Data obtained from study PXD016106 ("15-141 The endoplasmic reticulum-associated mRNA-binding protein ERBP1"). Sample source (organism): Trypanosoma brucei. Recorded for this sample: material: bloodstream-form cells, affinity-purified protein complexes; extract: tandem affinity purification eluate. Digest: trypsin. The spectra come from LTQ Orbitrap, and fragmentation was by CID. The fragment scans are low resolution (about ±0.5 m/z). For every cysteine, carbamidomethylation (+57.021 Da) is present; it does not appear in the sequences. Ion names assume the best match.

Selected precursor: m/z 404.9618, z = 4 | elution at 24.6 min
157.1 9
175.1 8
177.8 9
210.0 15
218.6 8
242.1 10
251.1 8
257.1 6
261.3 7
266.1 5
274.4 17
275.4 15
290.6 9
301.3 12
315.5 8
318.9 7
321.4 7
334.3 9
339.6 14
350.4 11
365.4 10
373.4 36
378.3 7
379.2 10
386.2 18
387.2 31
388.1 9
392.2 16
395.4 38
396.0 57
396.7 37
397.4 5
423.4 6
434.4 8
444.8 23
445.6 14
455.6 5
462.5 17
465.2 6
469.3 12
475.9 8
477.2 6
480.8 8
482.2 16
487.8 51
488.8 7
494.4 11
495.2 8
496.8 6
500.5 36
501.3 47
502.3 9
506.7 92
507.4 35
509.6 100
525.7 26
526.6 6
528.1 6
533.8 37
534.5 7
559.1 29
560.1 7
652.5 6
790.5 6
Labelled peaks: 175.1 = y1; 395.4 = y6++; 444.8 = y7++; 509.6 = y8++; 559.1 = y9++; 487.8 = y13+++; 506.7 = y14+++; 157.1 = b2; 501.3 = b6; 365.4 = b8++; 502.3 = b6 isotope
Match: VGGASEVEVNEKKDR
Reliability: 99%
Other contenders: none in contention
Formula: C66H113N21O26
Precursor mass error: +0.9 ppm
Explained intensity: 37%
Backbone bonds with an ion: 7 of 14
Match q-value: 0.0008
Protein's organism: Trypanosoma brucei